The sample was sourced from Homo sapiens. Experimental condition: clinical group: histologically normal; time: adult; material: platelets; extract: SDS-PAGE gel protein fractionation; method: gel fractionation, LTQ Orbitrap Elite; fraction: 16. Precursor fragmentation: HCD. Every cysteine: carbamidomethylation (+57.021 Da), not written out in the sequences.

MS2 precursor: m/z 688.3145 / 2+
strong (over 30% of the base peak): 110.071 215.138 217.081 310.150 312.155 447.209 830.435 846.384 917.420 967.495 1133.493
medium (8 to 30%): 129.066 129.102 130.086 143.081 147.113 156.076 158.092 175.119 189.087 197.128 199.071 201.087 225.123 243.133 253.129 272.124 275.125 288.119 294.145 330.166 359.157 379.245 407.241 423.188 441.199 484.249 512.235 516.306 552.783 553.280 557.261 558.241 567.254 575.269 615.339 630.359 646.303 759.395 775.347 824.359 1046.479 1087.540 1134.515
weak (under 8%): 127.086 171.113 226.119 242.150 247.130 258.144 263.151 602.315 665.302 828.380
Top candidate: ELSEAAEAQHGPH
Conf.: secure, 99%
Modifications: none
Formula: C57H86N18O22
Theoretical neutral mass: 1374.6164 Da
Error: -1.4 ppm
Matched intensity: 59%
Source protein: Syntaxin-11 (STX11, O75558)
Location: 109-121
Species: Homo sapiens
Measured neutral mass: 1374.614 Da
Order not fixed by the main ion series: E1-L2
Interpreted peaks:
156.076 → y1
253.129 → y2
310.150 → y3
447.209 → y4
575.269 → y5
646.303 → y6
775.347 → y7
846.384 → y8
917.420 → y9
1133.493 → y11
567.254 → y11^2+
243.133 → b2
330.166 → b3
558.241 → y5-NH3
828.380 → y8-H2O
225.123 → b2-H2O
312.155 → b3-H2O
441.199 → b4-H2O
512.235 → b5-H2O
215.138 → a2
143.081 → int AA
189.087 → int SE-CO
199.071 → int SE-H2O
201.087 → int EA
217.081 → int SE
272.124 → int EAA
288.119 → int SEA
359.157 → int SEAA
110.071 → imm. H